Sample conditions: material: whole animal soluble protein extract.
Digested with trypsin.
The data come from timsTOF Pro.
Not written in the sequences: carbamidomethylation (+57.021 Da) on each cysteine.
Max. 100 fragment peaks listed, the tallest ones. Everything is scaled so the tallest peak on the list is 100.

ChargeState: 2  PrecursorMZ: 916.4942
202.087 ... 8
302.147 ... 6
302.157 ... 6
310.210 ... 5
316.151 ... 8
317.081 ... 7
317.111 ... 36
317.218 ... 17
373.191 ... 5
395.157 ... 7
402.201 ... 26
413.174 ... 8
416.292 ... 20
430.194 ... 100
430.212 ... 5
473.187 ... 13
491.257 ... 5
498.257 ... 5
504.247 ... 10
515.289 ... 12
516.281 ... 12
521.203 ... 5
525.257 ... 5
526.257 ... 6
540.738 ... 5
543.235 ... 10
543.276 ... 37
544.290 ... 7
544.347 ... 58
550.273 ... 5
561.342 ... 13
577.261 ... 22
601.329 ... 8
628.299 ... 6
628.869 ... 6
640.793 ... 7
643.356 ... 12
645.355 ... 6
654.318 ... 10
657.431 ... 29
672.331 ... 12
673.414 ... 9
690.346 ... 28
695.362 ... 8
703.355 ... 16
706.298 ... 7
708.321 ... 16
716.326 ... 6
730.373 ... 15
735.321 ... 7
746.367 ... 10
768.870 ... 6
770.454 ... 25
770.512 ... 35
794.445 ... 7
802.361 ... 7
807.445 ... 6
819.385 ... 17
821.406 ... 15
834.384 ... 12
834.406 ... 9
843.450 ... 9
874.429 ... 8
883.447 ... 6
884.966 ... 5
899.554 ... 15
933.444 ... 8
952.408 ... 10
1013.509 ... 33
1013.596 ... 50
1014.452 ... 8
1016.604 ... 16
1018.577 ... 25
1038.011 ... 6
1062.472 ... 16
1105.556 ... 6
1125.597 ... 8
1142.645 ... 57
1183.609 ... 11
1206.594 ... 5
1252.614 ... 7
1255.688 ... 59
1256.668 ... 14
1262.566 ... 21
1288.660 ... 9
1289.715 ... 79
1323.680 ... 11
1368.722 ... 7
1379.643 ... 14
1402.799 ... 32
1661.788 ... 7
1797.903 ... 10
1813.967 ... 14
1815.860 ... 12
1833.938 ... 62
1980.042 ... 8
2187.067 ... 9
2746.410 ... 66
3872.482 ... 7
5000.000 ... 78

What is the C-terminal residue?
Lysine (K).

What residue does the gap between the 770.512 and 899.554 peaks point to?
Observed 129.042, residue mass 129.043, matched to glutamate (E).

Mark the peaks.
317.218 → y3
416.292 → y4
544.347 → y5
657.431 → y6
770.512 → y7
899.554 → y8
1013.596 → y9
1142.645 → y10
1289.715 → y11
645.355 → y11++
1402.799 → y12
317.111 → b3
430.194 → b4
543.276 → b5
690.346 → b6
819.385 → b7
933.444 → b8
1062.472 → b9
1288.660 → b11
1125.597 → y10-NH3
807.445 → y14-NH3++
413.174 → b4-NH3
525.257 → b5-H2O
526.257 → b5-NH3
672.331 → b6-H2O
802.361 → b7-NH3
402.201 → a4
316.151 → internal-SDI
504.247 → internal-IFEN

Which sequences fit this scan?
NSDIIFENELIQVGIK (99%)

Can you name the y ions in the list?
y3, y4, y5, y6, y7, y8, y9, y10, y11 and y12.

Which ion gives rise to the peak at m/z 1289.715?
At m/z 1289.715: y11, corresponding to the last 11 residues (FENELIQVGIK), charge 1+.

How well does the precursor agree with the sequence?
The calculated value is m/z 916.4936, and the resulting error is +0.6 ppm.